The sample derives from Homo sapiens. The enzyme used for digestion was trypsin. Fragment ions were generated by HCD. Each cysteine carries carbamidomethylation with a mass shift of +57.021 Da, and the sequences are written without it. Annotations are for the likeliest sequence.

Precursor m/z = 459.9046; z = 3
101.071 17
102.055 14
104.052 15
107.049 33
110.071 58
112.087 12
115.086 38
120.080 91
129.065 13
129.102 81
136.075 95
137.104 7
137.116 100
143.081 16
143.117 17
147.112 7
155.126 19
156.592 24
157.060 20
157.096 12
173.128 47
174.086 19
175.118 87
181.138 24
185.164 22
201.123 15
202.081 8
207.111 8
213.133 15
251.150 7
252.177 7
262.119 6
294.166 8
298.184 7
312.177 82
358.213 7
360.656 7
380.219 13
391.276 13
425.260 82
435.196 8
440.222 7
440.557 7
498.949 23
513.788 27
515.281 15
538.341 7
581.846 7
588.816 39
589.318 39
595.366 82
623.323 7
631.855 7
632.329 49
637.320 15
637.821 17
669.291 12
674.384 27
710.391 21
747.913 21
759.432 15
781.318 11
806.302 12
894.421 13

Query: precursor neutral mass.
That works out to 1376.692 Da: (m/z − 1.00728) × 3.

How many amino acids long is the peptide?
Peptide length = 11 residues.

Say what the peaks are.
175.118 is y1 | 312.177 is y2 | 156.592 is y2^2+ | 425.260 is y3 | 213.133 is y3^2+ | 538.341 is y4 | 595.366 is y5 | 298.184 is y5^2+ | 710.391 is y6 | 515.281 is y8^2+ | 588.816 is y9^2+ | 632.329 is y10^2+ | 202.081 is b2 | 294.166 is y2-H2O | 623.323 is y10-H2O^2+ | 174.086 is a2 | 251.150 is IH internal | 435.196 is RYN[Deamidated] internal | 110.071 is imm(H) | 112.087 is imm(R-NH3) | 120.080 is imm(F) | 136.075 is imm(Y) | 589.318 is y9^2+ isotope

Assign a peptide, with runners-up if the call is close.
* NSFRYN[Deamidated]GLIHR | firm, 99%

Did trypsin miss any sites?
The enzyme failed to cut after R4, giving a count of 1.

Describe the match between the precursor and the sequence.
Computed m/z 459.9056, giving -2.1 ppm error.

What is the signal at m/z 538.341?
Peak at m/z 538.341, assigned y4: the last 4 residues (LIHR), charge 1+.

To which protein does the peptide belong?
Large ribosomal subunit protein eL28 (RPL28, P46779), residues 36 to 46.